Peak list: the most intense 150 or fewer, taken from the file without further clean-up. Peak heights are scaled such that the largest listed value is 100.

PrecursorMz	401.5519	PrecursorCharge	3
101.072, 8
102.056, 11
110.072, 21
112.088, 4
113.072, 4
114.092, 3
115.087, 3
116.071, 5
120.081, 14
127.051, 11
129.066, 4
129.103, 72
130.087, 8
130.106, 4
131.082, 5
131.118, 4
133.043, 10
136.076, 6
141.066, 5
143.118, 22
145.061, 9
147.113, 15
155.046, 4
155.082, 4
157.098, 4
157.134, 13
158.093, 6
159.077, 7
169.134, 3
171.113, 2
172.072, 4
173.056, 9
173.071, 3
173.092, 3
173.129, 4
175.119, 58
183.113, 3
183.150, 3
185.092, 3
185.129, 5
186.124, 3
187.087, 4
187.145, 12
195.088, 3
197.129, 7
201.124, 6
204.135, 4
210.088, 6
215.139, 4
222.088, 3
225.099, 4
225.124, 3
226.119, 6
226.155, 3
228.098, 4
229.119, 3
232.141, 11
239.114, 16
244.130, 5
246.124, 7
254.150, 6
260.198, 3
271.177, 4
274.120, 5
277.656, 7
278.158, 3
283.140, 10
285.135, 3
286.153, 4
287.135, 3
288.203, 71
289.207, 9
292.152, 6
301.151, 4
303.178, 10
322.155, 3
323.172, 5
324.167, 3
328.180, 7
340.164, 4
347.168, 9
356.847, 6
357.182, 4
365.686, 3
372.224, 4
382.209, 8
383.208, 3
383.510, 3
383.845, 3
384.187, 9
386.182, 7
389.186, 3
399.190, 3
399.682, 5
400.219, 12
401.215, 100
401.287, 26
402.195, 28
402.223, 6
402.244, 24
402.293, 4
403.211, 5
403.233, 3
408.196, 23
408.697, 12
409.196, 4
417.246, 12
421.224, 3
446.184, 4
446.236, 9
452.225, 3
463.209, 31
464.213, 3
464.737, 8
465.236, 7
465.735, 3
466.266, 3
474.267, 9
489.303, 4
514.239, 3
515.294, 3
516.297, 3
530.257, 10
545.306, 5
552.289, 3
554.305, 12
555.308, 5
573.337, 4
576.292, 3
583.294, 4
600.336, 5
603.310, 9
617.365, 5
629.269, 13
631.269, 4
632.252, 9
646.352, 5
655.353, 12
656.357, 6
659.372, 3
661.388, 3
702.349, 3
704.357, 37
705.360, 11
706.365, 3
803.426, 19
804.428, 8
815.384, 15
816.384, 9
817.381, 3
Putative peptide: VGDKVTEADIR
Reliability: very strong, 99%
Competing matches: none close
Modified residues: none
Elemental formula: C50H87N15O19
Calculated mass: 1201.6303 Da
Error: +3.0 ppm
Explained intensity: 29%
Bonds covered: 10 of 10
From protein: Uncharacterized protein LOC116295164 (LOC116295164, A0A6P8I1K6)
Location: 205-215
Observed mass: 1201.634 Da
Cleavage: one end was not made by the enzyme
Interpreted peaks: Imm-E = 102.056 | Imm-R-NH3 = 112.088 | a2 = 129.103 | a2 M+1 = 130.106 | b2 = 157.098 | y1-NH3 = 158.093 | y1 = 175.119 | a3 = 244.130 | y2-NH3 = 271.177 | y2 = 288.203 | y2 M+1 = 289.207 | int. GDK = 301.151 | b4-H2O = 382.209 | int. GDKV = 400.219 | y3 = 403.233 | y8²⁺ = 466.266 | y4 = 474.267 | y10²⁺ = 552.289 | b6 = 600.336 | y5 = 603.310 | y6 = 704.357 | y6 M+1 = 705.360 | y6 M+2 = 706.365 | y7 = 803.426 | y7 M+1 = 804.428

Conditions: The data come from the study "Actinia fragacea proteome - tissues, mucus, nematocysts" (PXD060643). Species of origin: Actinia fragacea. Recorded for this sample: extract: SDT buffer protein extract, trypsin digest. Digestion enzyme: trypsin. Acquisition details: instrument Q Exactive HF, fragmentation HCD.